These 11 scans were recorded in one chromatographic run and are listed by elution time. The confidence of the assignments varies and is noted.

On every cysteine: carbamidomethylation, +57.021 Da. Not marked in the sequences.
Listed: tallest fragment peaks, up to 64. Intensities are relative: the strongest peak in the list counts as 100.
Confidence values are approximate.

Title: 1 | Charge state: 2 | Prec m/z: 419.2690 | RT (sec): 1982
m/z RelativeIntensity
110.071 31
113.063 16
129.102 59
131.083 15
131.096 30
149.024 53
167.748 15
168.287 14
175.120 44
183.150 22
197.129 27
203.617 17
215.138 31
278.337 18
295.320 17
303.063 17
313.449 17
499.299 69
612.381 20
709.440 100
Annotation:
175.120: y1
499.299: y4
612.381: y5
709.440: y6
Top candidate: KPLPQVR
How sure: 95%
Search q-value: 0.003

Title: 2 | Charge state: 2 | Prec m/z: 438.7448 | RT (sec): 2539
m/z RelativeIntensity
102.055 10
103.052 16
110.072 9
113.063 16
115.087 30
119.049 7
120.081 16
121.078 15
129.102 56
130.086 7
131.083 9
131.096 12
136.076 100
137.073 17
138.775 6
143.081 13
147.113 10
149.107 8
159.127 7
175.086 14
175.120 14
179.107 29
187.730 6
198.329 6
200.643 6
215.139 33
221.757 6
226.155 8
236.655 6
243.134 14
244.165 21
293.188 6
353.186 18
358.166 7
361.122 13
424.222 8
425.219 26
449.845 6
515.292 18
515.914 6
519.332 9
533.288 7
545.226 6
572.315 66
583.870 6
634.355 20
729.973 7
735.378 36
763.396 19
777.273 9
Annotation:
147.113: y1
244.165: y2
519.332: y4
634.355: y5
763.396: y6
243.134: b2
129.102: y1-H2O
130.086: y1-NH3
226.155: y2-H2O
215.139: a2
102.055: immonium E
120.081: immonium F
Top candidate: LEDFKPK
How sure: 90%
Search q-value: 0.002

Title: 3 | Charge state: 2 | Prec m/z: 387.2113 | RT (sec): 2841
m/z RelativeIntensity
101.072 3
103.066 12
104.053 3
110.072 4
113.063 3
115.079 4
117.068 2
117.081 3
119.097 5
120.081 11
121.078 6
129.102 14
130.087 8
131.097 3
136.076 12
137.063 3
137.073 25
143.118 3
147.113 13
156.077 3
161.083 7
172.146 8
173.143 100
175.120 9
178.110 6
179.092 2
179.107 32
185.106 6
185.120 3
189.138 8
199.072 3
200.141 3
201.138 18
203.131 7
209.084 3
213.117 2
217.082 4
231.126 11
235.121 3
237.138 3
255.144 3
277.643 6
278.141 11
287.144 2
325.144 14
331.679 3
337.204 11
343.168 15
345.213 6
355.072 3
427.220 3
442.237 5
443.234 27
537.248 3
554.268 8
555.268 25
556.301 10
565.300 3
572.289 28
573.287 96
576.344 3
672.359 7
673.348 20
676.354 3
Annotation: none
Top candidate: no peptide assigned

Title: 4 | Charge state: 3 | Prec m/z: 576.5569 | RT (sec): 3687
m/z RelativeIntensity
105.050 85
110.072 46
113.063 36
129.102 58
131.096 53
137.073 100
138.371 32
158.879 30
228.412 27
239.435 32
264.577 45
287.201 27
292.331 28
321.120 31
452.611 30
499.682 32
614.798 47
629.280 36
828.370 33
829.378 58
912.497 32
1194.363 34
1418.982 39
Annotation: none
Top candidate: none found

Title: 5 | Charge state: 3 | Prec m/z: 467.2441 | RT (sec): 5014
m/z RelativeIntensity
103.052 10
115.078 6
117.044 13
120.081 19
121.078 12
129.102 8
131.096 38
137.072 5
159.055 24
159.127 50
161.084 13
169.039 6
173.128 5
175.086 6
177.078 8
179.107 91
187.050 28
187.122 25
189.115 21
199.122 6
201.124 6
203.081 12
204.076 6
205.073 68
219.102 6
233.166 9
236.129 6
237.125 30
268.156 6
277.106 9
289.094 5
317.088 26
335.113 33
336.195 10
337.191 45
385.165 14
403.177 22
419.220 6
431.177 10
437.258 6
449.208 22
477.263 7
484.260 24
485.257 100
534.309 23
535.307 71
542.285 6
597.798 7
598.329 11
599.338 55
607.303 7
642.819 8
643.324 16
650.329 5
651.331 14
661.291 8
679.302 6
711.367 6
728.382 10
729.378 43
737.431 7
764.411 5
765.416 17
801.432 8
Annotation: none
Top candidate: no peptide assigned

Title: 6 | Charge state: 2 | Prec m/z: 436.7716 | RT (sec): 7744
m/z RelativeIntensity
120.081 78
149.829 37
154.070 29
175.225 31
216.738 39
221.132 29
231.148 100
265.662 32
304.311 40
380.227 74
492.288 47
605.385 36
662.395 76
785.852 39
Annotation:
492.288: y4
605.385: y5
662.395: y6
380.227: y7²⁺
120.081: immonium F
Top candidate: LPGIVFAR
How sure: 95%
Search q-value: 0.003

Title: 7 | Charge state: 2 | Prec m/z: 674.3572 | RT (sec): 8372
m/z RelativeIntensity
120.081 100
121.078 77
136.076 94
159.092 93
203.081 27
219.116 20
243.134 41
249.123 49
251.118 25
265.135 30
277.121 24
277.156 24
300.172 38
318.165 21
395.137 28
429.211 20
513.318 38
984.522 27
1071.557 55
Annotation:
513.318: y4
984.522: y8
1071.557: y9
277.156: b2
136.076: immonium Y
159.092: immonium W
Top candidate: YLSGWVEPQLR
How sure: 80%
Not ruled out: other (20%)

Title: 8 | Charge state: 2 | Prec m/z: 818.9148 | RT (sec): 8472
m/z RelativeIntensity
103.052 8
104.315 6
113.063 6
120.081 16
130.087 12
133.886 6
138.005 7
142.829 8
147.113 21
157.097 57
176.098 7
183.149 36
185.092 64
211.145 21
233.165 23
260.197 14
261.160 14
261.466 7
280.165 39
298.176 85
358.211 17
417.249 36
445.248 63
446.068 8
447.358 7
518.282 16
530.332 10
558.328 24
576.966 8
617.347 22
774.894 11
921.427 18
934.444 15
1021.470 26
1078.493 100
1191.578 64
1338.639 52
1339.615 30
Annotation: none
Top candidate: unidentified

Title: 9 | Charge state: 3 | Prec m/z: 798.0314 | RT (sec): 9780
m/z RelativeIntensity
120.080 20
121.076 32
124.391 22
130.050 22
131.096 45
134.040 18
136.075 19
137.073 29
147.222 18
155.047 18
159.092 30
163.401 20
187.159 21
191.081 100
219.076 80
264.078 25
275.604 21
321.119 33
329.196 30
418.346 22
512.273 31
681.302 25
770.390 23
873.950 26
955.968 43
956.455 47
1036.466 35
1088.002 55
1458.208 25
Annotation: none
Top candidate: no peptide assigned

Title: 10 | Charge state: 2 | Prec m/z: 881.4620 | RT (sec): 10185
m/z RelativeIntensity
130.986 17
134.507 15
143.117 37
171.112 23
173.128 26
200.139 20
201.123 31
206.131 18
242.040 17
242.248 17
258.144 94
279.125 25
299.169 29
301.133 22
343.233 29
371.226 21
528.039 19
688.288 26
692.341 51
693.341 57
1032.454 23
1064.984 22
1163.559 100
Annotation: none
Top candidate: not identified

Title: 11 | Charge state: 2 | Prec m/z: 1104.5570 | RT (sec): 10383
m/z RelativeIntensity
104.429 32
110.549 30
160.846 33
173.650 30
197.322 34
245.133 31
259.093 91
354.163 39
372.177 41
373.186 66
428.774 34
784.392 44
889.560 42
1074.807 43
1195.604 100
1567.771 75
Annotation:
1195.604: y10
1567.771: y13
784.392: y13²⁺
259.093: b2
372.177: b3
354.163: b3-H2O
373.186: internal PFQ
Top candidate: EEIAPTPFQPYSEVFGLQR
How sure: 60%
Not ruled out: other (40%)

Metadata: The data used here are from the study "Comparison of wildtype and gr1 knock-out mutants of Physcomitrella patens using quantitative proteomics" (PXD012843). Organism of origin: Physcomitrium patens. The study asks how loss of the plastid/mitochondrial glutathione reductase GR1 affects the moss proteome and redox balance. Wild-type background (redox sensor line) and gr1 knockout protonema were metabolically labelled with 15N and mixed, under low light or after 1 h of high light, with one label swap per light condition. Sample conditions: material: protonema; treatment: high light; time: 1 h; mixed genotypes: wild type background (plastid roGFP2 sensor line) and gr1 knockout. Enzyme: trypsin. MS2 spectra: HCD, acquired on Q Exactive.